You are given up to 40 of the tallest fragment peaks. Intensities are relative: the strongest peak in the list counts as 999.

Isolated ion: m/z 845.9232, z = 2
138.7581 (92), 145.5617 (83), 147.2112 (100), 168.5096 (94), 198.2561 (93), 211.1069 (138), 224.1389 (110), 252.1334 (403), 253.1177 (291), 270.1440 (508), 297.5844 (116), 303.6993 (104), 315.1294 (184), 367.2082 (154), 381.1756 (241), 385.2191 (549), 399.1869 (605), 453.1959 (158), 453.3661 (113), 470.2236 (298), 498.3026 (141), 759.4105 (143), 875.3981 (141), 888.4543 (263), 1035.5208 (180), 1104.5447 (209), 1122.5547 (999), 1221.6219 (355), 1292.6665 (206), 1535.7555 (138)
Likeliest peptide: [+42.0106]-LNEAVSFENFLHTK, 60%; anything else, 40%
Measured neutral mass: 1689.832 Da
Annotated peaks: y3 385.2191 | y4 498.3026 | y6 759.4105 | y7 888.4543 | y8 1035.5208 | y9 1122.5547 | y10 1221.6219 | y11 1292.6665 | y13 1535.7555 | b2 270.1440 | b3 399.1869 | b4 470.2236 | y3-H2O 367.2082 | y9-H2O 1104.5447 | b2-H2O 252.1334 | b2-NH3 253.1177 | b3-H2O 381.1756 | b4-NH3 453.1959 | internal NEA 315.1294

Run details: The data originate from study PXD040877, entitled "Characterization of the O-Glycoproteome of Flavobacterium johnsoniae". This one is from Flavobacterium johnsoniae UW101. Sample details: strain: UW101; extract: SDS-PAGE gel bands, trypsin digest. Digestion enzyme: trypsin. The data come from Orbitrap Fusion Lumos.